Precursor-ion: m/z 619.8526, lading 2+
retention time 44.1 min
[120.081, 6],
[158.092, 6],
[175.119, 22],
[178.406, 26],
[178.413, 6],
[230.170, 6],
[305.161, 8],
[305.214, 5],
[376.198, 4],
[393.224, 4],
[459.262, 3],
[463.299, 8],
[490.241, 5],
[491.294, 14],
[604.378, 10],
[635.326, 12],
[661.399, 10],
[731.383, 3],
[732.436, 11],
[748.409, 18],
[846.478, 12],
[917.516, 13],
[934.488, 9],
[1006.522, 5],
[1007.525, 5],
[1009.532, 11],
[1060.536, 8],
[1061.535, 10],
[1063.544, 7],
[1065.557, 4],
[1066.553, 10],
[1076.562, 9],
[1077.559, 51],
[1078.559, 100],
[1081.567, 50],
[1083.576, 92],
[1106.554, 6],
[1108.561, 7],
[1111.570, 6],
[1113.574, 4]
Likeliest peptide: [TMTpro]-WLGANAFR - very high
Modifications: a TMTpro tag on the N-terminus
Formula: C52[13C]7H88N14[15N]2O13
Precursor mass error: +1.1 ppm
Share of listed intensity explained: 28%
Bonds covered: 7 of 7
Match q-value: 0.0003
Source protein: Beta-glucuronidase (GUSB, P08236)
Location: 375-382
Organism: Homo sapiens
Neutral mass: 1237.691 Da
Ions assigned: 175.119: y1+ +R; 393.224: y3+ +AF; 635.326: y6+ +GAN; 748.409: y7+ +L; 491.294: b1+ +[TMTpro]-W; 604.378: b2+ +L; 661.399: b3+ +G; 732.436: b4+ +A; 846.478: b5+ +N; 917.516: b6+ +A; 158.092: y1-NH3+; 305.161: y2-NH3+; 376.198: y3-NH3+; 490.241: y4-NH3+; 731.383: y7-NH3+; 463.299: a1+; 120.081: imm F; 305.214: cleaved tag

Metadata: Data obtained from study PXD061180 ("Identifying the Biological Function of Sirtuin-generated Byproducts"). The sample under study is from Homo sapiens. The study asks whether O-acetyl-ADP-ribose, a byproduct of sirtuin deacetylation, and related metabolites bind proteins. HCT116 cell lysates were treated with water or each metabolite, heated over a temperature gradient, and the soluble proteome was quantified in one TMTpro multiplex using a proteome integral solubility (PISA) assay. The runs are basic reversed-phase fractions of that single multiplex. Recorded for this sample: strain: HCT116; material: cell lysate; extract: soluble fraction after 48-58 °C heat gradient; multiplexed treatments: water control, O-acetyl-ADP-ribose, ADP-ribose, nicotinamide, NAD, AMP (1 mM each). Proteins were proteolysed with trypsin. The peptide ions were fragmented by HCD; the mass spectrometer was Orbitrap Fusion Lumos.